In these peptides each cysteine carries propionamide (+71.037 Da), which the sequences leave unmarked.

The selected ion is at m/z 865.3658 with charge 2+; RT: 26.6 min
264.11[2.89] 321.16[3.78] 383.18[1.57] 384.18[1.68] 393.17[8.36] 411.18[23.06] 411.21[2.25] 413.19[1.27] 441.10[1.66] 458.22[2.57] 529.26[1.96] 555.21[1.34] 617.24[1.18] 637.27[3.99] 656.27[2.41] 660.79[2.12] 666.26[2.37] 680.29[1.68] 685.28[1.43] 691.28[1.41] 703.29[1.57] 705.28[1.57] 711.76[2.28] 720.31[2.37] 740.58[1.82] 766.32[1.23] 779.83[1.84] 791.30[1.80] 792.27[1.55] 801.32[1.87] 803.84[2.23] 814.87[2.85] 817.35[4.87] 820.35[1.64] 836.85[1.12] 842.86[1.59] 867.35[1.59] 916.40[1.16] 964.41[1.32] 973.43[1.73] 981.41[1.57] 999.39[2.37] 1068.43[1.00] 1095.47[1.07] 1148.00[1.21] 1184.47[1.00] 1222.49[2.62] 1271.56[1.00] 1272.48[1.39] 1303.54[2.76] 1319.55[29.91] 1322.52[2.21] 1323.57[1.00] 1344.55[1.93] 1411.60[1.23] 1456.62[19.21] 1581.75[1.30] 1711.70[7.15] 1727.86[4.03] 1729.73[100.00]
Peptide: SWHPEEFNCAHCK, probability 99%
Formula: C75H104N22O22S2
Explained intensity: 71%
Backbone bonds with an ion: 10 of 12
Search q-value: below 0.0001
Protein's organism: Homo sapiens
Peaks accounted for: 321.16: y2 +CK; 458.22: y3 +H; 529.26: y4 +A; 703.29: y5 +C; 817.35: y6 +N; 964.41: y7 +F; 1222.49: y9 +EE; 1319.55: y10 +P; 1456.62: y11 +H; 411.18: b3 +SWH; 637.27: b5 +PE; 766.32: b6 +E; 705.28: b11^2; 393.17: b3-H2O; 383.18: a3; 1729.73: parent

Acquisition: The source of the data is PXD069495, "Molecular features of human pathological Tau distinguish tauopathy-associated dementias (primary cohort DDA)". Origin (species): Homo sapiens. The sample: material: cerebral cortex; clinical group: chronic traumatic encephalopathy; extract: sarkosyl-insoluble fraction. The digesting enzyme was trypsin. The peptides were measured on timsTOF Pro.